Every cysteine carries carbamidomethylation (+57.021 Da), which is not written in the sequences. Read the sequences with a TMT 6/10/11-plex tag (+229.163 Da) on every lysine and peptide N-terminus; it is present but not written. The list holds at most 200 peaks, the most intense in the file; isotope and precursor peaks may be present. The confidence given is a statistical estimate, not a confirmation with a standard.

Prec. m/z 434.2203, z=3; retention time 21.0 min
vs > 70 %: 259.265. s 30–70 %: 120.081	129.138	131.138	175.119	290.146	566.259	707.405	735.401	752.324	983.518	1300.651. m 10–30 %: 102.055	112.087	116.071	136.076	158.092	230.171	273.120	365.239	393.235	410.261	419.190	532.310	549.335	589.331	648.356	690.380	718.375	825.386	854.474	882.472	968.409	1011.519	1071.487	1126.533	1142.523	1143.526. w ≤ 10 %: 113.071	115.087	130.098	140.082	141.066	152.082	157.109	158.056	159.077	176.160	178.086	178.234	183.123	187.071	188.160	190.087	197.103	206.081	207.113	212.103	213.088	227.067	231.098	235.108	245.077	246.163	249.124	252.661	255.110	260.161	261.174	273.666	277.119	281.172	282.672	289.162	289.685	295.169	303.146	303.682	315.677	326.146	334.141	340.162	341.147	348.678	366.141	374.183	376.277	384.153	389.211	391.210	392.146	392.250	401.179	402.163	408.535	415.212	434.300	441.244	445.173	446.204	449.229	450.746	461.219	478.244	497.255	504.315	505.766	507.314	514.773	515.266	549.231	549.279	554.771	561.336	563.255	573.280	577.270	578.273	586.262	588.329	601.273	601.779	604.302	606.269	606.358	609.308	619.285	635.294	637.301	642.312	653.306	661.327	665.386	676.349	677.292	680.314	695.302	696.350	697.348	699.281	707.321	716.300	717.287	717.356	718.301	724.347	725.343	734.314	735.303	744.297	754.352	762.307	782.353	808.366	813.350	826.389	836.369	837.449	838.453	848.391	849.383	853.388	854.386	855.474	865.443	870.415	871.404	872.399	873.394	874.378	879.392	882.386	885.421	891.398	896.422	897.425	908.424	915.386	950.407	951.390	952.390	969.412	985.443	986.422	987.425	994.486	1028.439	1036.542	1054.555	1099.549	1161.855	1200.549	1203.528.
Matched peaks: 175.119 y1 +R, 290.146 y2 +D, 419.190 y3 +E, 566.259 y4 +F, 695.302 y5 +E, 752.324 y6 +G, 908.424 y7 +R, 393.235 b1 +Y, 549.335 b2 +R, 606.358 b3 +G, 303.682 b3²⁺, 735.401 b4 +E, 882.472 b5 +F, 1011.519 b6 +E, 1126.533 b7 +D, 157.109 y1-H2O, 158.092 y1-NH3, 273.120 y2-NH3, 401.179 y3-H2O, 402.163 y3-NH3, 549.231 y4-NH3, 677.292 y5-H2O, 734.314 y6-H2O, 735.303 y6-NH3, 891.398 y7-NH3, 446.204 y7-NH3²⁺, 532.310 b2-NH3, 589.331 b3-NH3, 295.169 b3-NH3²⁺, 718.375 b4-NH3, 865.443 b5-NH3, 994.486 b6-NH3, 497.255 b6-H2O²⁺, 554.771 b7-H2O²⁺, 365.239 a1, 707.405 a4, 854.474 a5, 983.518 a6, 1300.651 precursor, 159.077 int(GE-CO), 187.071 int(GE), 227.067 int(ED-H2O), 245.077 int(ED), 249.124 int(EF-CO), 277.119 int(EF), 334.141 int(GEF), 392.146 int(FED), 102.055 immonium E, 112.087 immonium R-NH3, 120.081 immonium F, 136.076 immonium Y, 230.171 tag ion, 129.138 tag reporter, 131.138 tag reporter, 855.474 a5 iso1
Suggested sequence: YRGEFEDR - almost certain, 99%
Mods: only the fixed ones; Molecular formula: C54[13C]4H86N15[15N]O18; Bonds covered: 7 of 7; Protein: Negative regulator of genetic competence ClpC/MecB (clpC, P37571); Protein positions: 253-260; Species: Bacillus subtilis; Measured neutral mass: 1299.639 Da

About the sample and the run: Organism of origin: Bacillus subtilis PY79. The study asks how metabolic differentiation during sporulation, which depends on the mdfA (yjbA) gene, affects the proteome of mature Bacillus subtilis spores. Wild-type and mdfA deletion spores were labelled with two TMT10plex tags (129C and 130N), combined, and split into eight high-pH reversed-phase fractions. The sample: strain: PY79; material: mature spores; extract: high pH reversed-phase peptide fraction; fraction: 1. Enzyme: trypsin. Instrument = Orbitrap Fusion.